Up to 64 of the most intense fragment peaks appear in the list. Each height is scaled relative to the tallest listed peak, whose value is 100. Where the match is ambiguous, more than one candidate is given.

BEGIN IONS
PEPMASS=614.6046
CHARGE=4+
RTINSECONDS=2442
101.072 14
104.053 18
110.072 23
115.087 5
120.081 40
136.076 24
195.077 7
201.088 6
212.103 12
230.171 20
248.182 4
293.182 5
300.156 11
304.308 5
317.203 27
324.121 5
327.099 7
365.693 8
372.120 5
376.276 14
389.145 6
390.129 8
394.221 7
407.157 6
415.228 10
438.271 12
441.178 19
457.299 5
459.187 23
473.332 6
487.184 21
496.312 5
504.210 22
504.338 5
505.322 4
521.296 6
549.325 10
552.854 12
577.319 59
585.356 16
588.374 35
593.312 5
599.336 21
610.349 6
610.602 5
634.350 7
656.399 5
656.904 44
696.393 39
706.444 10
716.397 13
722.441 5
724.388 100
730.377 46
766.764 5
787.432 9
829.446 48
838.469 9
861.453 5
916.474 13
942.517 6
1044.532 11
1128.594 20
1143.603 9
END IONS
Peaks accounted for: y1 +K(tmt) 376.28 | y2 +E 505.32 | y4 2+ +K(tmt)E 496.31 | y5 2+ +L 552.85 | y6 2+ +A 588.37 | y7 2+ +H 656.90 | y7 3+ 438.27 | y8 2+ +V 706.44 | b2 +(tmt)-VQ 457.30 | b3 +Q 585.36 | b4 +M 716.40 | b5 +A 787.43 | b6 +E 916.47 | b7 +Q 1044.53 | b8 +V 1143.60 | b11-NH3 2+ 724.39 | p-NH3 4+ 610.35 | Q immonium 101.07 | M immonium 104.05 | H immonium 110.07 | tag ion 230.17 | p-NH3 4+ M+1 610.60
Candidate sequences:
* (tmt)-VQQMAEQVHALK(tmt)EEK(tmt) (99%)
Calculated monoisotopic mass: 2454.3873 Da
Intensity explained: 40%
Cleavages seen: 12 of 14
Protein: Golgin subfamily A member 2 (Golga2, Q62839)
Protein positions: 411-425
Organism: Rattus norvegicus
Residues whose order the peaks leave open: V1-Q2, K12-E13

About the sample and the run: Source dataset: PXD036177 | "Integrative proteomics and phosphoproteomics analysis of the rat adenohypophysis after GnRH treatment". Sample organism: Rattus norvegicus. Sample conditions: material: adenohypophysis; multiplexed conditions: negative control and GnRH (gonadorelin) treated. Protease: trypsin. Instrument: Q Exactive HF; fragmentation: HCD.